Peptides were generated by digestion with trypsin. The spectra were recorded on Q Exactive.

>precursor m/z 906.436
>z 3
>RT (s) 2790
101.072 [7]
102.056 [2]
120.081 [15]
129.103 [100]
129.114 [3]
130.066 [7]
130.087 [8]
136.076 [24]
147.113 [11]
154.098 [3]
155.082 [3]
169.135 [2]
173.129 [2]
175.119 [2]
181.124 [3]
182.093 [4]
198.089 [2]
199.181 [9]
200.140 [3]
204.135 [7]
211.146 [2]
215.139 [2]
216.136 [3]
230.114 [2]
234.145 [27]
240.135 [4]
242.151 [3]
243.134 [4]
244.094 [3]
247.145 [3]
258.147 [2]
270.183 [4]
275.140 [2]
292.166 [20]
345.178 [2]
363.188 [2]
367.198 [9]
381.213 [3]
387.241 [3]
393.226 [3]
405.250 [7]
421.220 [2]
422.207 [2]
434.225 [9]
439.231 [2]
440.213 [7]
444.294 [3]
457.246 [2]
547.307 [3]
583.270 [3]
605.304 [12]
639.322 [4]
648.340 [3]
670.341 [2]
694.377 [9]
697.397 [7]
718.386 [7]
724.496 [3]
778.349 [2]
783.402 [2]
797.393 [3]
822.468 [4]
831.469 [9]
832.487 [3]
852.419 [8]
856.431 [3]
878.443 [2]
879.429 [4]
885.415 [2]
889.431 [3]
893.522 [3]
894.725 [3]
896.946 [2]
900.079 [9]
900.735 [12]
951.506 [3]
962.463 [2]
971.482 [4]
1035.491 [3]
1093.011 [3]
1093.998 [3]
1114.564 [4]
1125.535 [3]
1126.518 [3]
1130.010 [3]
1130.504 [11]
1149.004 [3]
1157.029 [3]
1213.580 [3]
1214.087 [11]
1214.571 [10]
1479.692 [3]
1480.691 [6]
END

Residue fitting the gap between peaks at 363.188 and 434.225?
The peaks are 71.037 apart, matching alanine (A) with residue mass 71.037.

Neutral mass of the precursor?
Neutral mass: 2716.286 Da; formula: (m/z − 1.00728) × 3.

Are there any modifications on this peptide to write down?
None to report.

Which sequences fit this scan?
- YKLQDFSDQLSDYYEKFIAESK (0.99)

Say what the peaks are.
immonium Q	101.07
immonium E	102.06
immonium F	120.08
y1-H2O	129.10
y1-NH3	130.09
immonium Y	136.08
y1	147.11
y2-H2O	216.14
y2	234.15
b2-NH3	275.14
b2	292.17
y3-H2O	345.18
y3	363.19
b3-H2O	387.24
b3	405.25
y4	434.23
y5	547.31
y10 2+	639.32
b5	648.34
y6	694.38
y7	822.47
y14-NH3 2+	852.42
y8	951.51
y17 2+	1035.49
y18 2+	1093.01
y9	1114.56
b9	1125.54
y19 2+	1157.03
y20 2+	1213.58
y12	1479.69